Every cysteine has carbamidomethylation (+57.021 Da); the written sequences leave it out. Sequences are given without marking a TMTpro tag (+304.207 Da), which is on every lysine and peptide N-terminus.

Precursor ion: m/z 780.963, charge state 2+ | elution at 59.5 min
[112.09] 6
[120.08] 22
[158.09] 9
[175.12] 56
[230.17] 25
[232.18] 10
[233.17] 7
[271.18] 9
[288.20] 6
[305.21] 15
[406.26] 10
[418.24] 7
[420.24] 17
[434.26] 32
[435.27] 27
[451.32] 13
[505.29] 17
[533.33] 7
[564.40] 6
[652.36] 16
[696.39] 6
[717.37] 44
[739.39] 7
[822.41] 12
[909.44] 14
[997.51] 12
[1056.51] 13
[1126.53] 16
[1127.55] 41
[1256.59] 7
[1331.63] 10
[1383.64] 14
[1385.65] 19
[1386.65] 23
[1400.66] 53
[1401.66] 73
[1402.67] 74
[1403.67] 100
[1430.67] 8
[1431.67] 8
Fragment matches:
- y1 +K, 451.32
- y2 +L, 564.40
- b1 +D, 420.24
- b2 +I, 533.33
- b3 +Y, 696.39
- tag ion, 305.21
Sequence: DIYTAELK
Confidence: high, 90%
Formula: C59[13C]14H119N11[15N]4O21; Monoisotopic mass: 1559.9056 Da; Matched intensity: 7%; Observed mass: 1559.911 Da
Probably co-isolated: EAFSGGGSEFLR (2+, m/z 780.90): y1 175.12, y2 288.20, y3 435.27, b2 505.29, b3 652.36, b4 739.39, y8 822.41, y9 909.44, y10 1056.51, b9 1126.53, y11 1127.55

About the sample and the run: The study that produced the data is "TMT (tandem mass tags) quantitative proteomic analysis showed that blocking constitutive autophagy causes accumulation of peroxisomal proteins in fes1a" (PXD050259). Species of origin: Arabidopsis thaliana. Proteins were proteolysed with trypsin. For these measurements the instrument was Q Exactive HF and fragmentation was done by HCD.